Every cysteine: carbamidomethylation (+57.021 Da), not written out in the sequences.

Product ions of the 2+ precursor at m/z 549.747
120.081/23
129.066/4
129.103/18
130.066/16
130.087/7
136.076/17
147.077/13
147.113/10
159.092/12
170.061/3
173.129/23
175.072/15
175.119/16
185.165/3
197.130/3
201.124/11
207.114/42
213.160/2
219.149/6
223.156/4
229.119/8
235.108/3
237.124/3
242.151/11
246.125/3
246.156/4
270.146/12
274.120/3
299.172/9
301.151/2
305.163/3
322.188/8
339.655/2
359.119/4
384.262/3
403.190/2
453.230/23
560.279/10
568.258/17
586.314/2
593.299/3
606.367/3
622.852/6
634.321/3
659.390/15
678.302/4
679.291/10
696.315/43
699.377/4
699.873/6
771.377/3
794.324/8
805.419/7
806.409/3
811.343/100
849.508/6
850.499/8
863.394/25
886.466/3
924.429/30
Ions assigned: 175.119 is y1 +R, 322.188 is y2 +F, 453.230 is y3 +M, 568.258 is y4 +D, 696.315 is y5 +Q, 811.343 is y6 +D, 924.429 is y7 +I, 175.072 is b2 +SS, 305.163 is y2-NH3, 678.302 is y5-H2O, 679.291 is y5-NH3, 339.655 is y5-H2O++, 794.324 is y6-NH3, 270.146 is b3-H2O, 147.077 is a2, 173.129 is internal SI-CO, 201.124 is internal SI, 229.119 is internal ID, 359.119 is internal DQD, 120.081 is imm. F
Candidate sequences: {"SSIDQDMFR": "99%"}
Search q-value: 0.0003; Measured neutral mass: 1097.479 Da

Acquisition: Enzymatic digestion was performed using trypsin. The instrument in this experiment was Q Exactive; ions were fragmented by HCD.